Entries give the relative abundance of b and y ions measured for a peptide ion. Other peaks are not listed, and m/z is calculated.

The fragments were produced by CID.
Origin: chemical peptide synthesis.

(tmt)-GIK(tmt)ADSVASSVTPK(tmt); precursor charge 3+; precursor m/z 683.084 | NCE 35
<peaks>
376.276(14%) "y(1)"
379.270(2%) "b(3)(2+)"
400.276(2%) "b(2)"
424.258(1%) "y(6)(2+)"
472.302(100%) "b(5)(2+)"
473.328(59%) "y(2)"
515.818(13%) "b(6)(2+)"
552.827(1%) "y(9)(2+)"
565.353(29%) "b(7)(2+)"
574.376(27%) "y(3)"
600.871(42%) "b(8)(2+)"
644.387(27%) "b(9)(2+)"
645.859(3%) "y(11)(2+)"
673.445(8%) "y(4)"
687.903(7%) "b(10)(2+)"
737.438(33%) "b(11)(2+)"
760.477(9%) "y(5)"
787.961(51%) "b(12)(2+)"
824.488(2%) "y(12)(2+)"
836.488(1%) "b(13)(2+)"
847.509(13%) "y(6)"
918.546(10%) "y(7)"
943.598(2%) "b(5)"
1017.614(1%) "y(8)"
1104.646(17%) "y(9)"
1129.698(2%) "b(7)"
1200.735(1%) "b(8)"
</peaks>

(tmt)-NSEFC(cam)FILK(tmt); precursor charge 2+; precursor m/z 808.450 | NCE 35
<peaks>
344.213(28%) "b(1)"
375.260(6%) "y(4)(2+)"
376.276(87%) "y(1)"
431.245(18%) "b(2)"
489.360(96%) "y(2)"
560.288(78%) "b(3)"
602.444(39%) "y(3)"
636.847(1%) "y(8)(2+)"
707.356(37%) "b(4)"
749.512(49%) "y(4)"
867.387(50%) "b(5)"
909.543(53%) "y(5)"
1014.455(58%) "b(6)"
1056.611(84%) "y(6)"
1127.539(100%) "b(7)"
1185.654(25%) "y(7)"
1240.623(80%) "b(8)"
1272.686(40%) "y(8)"
</peaks>

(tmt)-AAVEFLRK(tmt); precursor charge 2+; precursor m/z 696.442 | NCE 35
<peaks>
301.207(37%) "b(1)"
372.244(58%) "b(2)"
376.276(100%) "y(1)"
396.768(26%) "y(4)(2+)"
461.290(2%) "y(5)(2+)"
471.313(36%) "b(3)"
508.808(34%) "b(7)(2+)"
510.824(7%) "y(6)(2+)"
532.377(13%) "y(2)"
600.355(64%) "b(4)"
645.461(10%) "y(3)"
747.424(14%) "b(5)"
792.529(45%) "y(4)"
860.508(15%) "b(6)"
921.572(21%) "y(5)"
1016.609(24%) "b(7)"
1020.640(16%) "y(6)"
1091.677(19%) "y(7)"
</peaks>

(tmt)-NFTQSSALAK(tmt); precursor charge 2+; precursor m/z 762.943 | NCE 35
<peaks>
344.213(61%) "b(1)"
359.737(3%) "y(5)(2+)"
376.276(85%) "y(1)"
403.253(1%) "y(6)(2+)"
447.313(84%) "y(2)"
491.282(57%) "b(2)"
560.397(59%) "y(3)"
591.340(7%) "y(9)(2+)"
592.329(52%) "b(3)"
631.434(47%) "y(4)"
718.466(62%) "y(5)"
720.388(68%) "b(4)"
805.498(100%) "y(6)"
807.420(46%) "b(5)"
894.452(36%) "b(6)"
933.557(47%) "y(7)"
965.489(61%) "b(7)"
1034.604(89%) "y(8)"
1078.573(78%) "b(8)"
1149.610(64%) "b(9)"
1181.673(47%) "y(9)"
</peaks>

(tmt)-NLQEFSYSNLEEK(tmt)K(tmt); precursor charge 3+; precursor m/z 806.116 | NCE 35
<peaks>
344.213(58%) "b(1)"
367.270(65%) "y(2)(2+)"
376.276(50%) "y(1)"
431.792(19%) "y(3)(2+)"
457.297(31%) "b(2)"
496.313(31%) "y(4)(2+)"
552.855(58%) "y(5)(2+)"
585.356(58%) "b(3)"
609.877(38%) "y(6)(2+)"
653.393(42%) "y(7)(2+)"
714.398(100%) "b(4)"
733.534(46%) "y(2)"
734.924(54%) "y(8)(2+)"
778.440(73%) "y(9)(2+)"
851.974(58%) "y(10)(2+)"
861.467(46%) "b(5)"
862.576(62%) "y(3)"
916.496(69%) "y(11)(2+)"
948.499(46%) "b(6)"
980.525(54%) "y(12)(2+)"
991.619(58%) "y(4)"
1021.036(69%) "b(13)(2+)"
1037.067(88%) "y(13)(2+)"
1104.703(12%) "y(5)"
1111.562(31%) "b(7)"
1198.594(19%) "b(8)"
1218.746(15%) "y(6)"
1305.778(15%) "y(7)"
1312.637(23%) "b(9)"
1425.721(8%) "b(10)"
1468.841(4%) "y(8)"
1554.764(12%) "b(11)"
1555.873(19%) "y(9)"
1683.806(8%) "b(12)"
1702.942(12%) "y(10)"
</peaks>

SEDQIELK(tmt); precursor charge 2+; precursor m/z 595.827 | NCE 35
<peaks>
217.082(3%) "b(2)"
332.109(5%) "b(3)"
376.276(78%) "y(1)"
430.276(3%) "y(5)(2+)"
460.167(12%) "b(4)"
487.790(18%) "y(6)(2+)"
489.360(52%) "y(2)"
552.311(4%) "y(7)(2+)"
573.251(73%) "b(5)"
618.402(100%) "y(3)"
702.294(24%) "b(6)"
731.486(25%) "y(4)"
815.378(38%) "b(7)"
859.545(2%) "y(5)"
974.572(4%) "y(6)"
</peaks>

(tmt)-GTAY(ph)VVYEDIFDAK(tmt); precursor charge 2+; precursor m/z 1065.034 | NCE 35
<peaks>
376.276(40%) "y(1)"
388.239(5%) "b(2)"
447.313(100%) "y(2)"
459.276(8%) "b(3)"
533.785(2%) "y(7)(2+)"
562.340(19%) "y(3)"
615.316(2%) "y(8)(2+)"
664.850(3%) "y(9)(2+)"
702.306(14%) "b(4)"
709.408(27%) "y(4)"
714.385(15%) "y(10)(2+)"
801.375(21%) "b(5)"
822.492(70%) "y(5)"
835.899(10%) "y(11)(2+)"
871.418(10%) "y(12)(2+)"
900.443(45%) "b(6)"
921.942(20%) "y(13)(2+)"
937.519(34%) "y(6)"
1066.562(3%) "y(7)"
1192.549(18%) "b(8)"
1229.625(31%) "y(8)"
1307.576(42%) "b(9)"
1328.694(22%) "y(9)"
1420.660(16%) "b(10)"
1427.762(16%) "y(10)"
1567.728(8%) "b(11)"
1670.792(6%) "y(11)"
1682.755(38%) "b(12)"
1741.829(7%) "y(12)"
1753.792(17%) "b(13)"
</peaks>

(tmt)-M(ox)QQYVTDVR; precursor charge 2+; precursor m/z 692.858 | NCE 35
<peaks>
274.187(100%) "y(2)"
376.701(4%) "y(6)(2+)"
377.206(5%) "b(1)"
389.214(3%) "y(3)"
490.262(5%) "y(4)"
505.264(3%) "b(2)"
589.330(4%) "y(5)"
633.323(7%) "b(3)"
752.394(6%) "y(6)"
796.386(7%) "b(4)"
880.452(5%) "y(7)"
895.455(9%) "b(5)"
996.502(4%) "b(6)"
1008.511(8%) "y(8)"
1111.529(74%) "b(7)"
1210.598(7%) "b(8)"
</peaks>

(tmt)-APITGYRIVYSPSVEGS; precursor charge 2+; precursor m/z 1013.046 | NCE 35
<peaks>
301.207(9%) "b(1)"
398.260(1%) "b(2)"
511.344(4%) "b(3)"
551.335(1%) "b(8)(2+)"
575.267(11%) "y(6)"
600.869(3%) "b(9)(2+)"
612.392(3%) "b(4)"
662.299(6%) "y(7)"
669.413(4%) "b(5)"
682.400(7%) "b(10)(2+)"
725.916(12%) "b(11)(2+)"
774.443(3%) "b(12)(2+)"
817.959(26%) "b(13)(2+)"
825.362(2%) "y(8)"
832.477(5%) "b(6)"
862.946(2%) "y(16)(2+)"
867.493(31%) "b(14)(2+)"
924.431(2%) "y(9)"
932.014(100%) "b(15)(2+)"
960.525(38%) "b(16)(2+)"
988.578(5%) "b(7)"
1101.662(3%) "b(8)"
1193.616(3%) "y(11)"
1200.730(11%) "b(9)"
1356.679(2%) "y(12)"
1363.794(16%) "b(10)"
1413.701(9%) "y(13)"
1450.826(17%) "b(11)"
1514.749(8%) "y(14)"
1627.833(2%) "y(15)"
1634.910(2%) "b(13)"
1724.885(53%) "y(16)"
1733.979(2%) "b(14)"
</peaks>

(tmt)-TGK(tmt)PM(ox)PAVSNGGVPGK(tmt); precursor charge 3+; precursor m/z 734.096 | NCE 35
<peaks>
373.252(5%) "b(3)(2+)"
376.276(10%) "y(1)"
433.297(2%) "y(2)"
495.296(5%) "b(5)(2+)"
530.350(100%) "y(3)"
579.341(12%) "b(7)(2+)"
628.875(12%) "b(8)(2+)"
629.418(18%) "y(4)"
672.391(5%) "b(9)(2+)"
686.440(5%) "y(5)"
743.461(10%) "y(6)"
745.497(8%) "b(3)"
757.924(2%) "b(11)(2+)"
786.434(25%) "b(12)(2+)"
835.969(83%) "b(13)(2+)"
857.504(5%) "y(7)"
944.536(15%) "y(8)"
989.585(8%) "b(5)"
1043.605(2%) "y(9)"
</peaks>

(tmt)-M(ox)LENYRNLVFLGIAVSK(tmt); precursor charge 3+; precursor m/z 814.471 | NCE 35
<peaks>
373.752(1%) "y(5)(2+)"
376.276(49%) "y(1)"
377.206(8%) "b(1)"
458.805(2%) "y(7)(2+)"
463.308(87%) "y(2)"
490.290(3%) "b(2)"
526.773(7%) "b(6)(2+)"
532.339(3%) "y(8)(2+)"
562.376(83%) "y(3)"
583.795(4%) "b(7)(2+)"
619.332(8%) "b(3)"
633.413(100%) "y(4)"
638.416(2%) "y(10)(2+)"
640.337(12%) "b(8)(2+)"
689.871(40%) "b(9)(2+)"
695.437(4%) "y(11)(2+)"
733.375(9%) "b(4)"
746.497(31%) "y(5)"
763.405(35%) "b(10)(2+)"
773.488(9%) "y(12)(2+)"
803.519(63%) "y(6)"
819.947(13%) "b(11)(2+)"
848.458(40%) "b(12)(2+)"
855.019(6%) "y(13)(2+)"
896.439(5%) "b(5)"
905.000(67%) "b(13)(2+)"
912.041(13%) "y(14)(2+)"
916.603(15%) "y(7)"
940.519(74%) "b(14)(2+)"
976.562(9%) "y(15)(2+)"
990.053(47%) "b(15)(2+)"
1033.569(52%) "b(16)(2+)"
1063.671(18%) "y(8)"
1162.740(3%) "y(9)"
1275.824(2%) "y(10)"
1279.667(2%) "b(8)"
1378.735(5%) "b(9)"
1389.867(4%) "y(11)"
1525.803(3%) "b(10)"
1638.888(2%) "b(11)"
1695.909(1%) "b(12)"
</peaks>